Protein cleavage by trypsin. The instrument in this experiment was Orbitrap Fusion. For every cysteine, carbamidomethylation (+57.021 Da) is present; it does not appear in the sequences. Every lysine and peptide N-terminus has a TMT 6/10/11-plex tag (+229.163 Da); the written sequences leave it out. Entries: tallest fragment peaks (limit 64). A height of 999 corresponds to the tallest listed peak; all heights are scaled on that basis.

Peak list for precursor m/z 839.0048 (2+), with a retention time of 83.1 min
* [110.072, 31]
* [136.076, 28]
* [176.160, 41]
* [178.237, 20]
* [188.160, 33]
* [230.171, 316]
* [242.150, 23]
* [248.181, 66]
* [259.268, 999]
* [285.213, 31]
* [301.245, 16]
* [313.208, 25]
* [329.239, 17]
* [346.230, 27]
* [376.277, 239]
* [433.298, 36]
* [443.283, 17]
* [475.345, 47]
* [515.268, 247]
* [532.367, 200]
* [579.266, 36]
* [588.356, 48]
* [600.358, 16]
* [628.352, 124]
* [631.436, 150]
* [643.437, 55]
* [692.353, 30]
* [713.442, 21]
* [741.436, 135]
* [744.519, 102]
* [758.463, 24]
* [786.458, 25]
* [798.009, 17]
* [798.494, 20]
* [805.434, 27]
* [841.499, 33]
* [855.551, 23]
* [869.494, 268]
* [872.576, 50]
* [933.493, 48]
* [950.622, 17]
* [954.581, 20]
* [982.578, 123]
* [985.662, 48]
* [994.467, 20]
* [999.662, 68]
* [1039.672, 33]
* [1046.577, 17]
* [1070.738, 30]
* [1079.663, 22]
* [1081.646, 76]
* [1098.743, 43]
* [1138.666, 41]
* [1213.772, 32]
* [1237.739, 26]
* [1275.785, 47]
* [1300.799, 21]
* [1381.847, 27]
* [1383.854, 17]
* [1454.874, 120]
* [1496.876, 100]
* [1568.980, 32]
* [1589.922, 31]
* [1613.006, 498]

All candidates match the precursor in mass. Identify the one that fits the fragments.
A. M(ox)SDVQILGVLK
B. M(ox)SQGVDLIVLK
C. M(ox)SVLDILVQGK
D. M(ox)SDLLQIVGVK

Option D. Looking at matched b and y ions, we get 6 for A, 3 for B, 4 for C and 15 for D.

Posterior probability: 0.99
Explained peaks:
- 376.277: y1
- 475.345: y2
- 532.367: y3
- 631.436: y4
- 744.519: y5
- 872.576: y6
- 985.662: y7
- 1098.743: y8
- 1213.772: y9
- 1300.799: y10
- 579.266: b3
- 692.353: b4
- 805.434: b5
- 933.493: b6
- 1046.577: b7
- 855.551: y6-NH3
- 515.268: b3-CH4SO
- 628.352: b4-CH4SO
- 741.436: b5-CH4SO
- 869.494: b6-CH4SO
- 982.578: b7-CH4SO
- 1081.646: b8-CH4SO
- 1138.666: b9-CH4SO
- 1237.739: b10-CH4SO
- 230.171: cleaved tag
Another precursor seems to contribute: LIKGEVPADDYVLPIGK, 3+, precursor 838.84. Ions: y2 433.298, y4 643.437, b5 999.662, b9 1381.847, b10 1496.876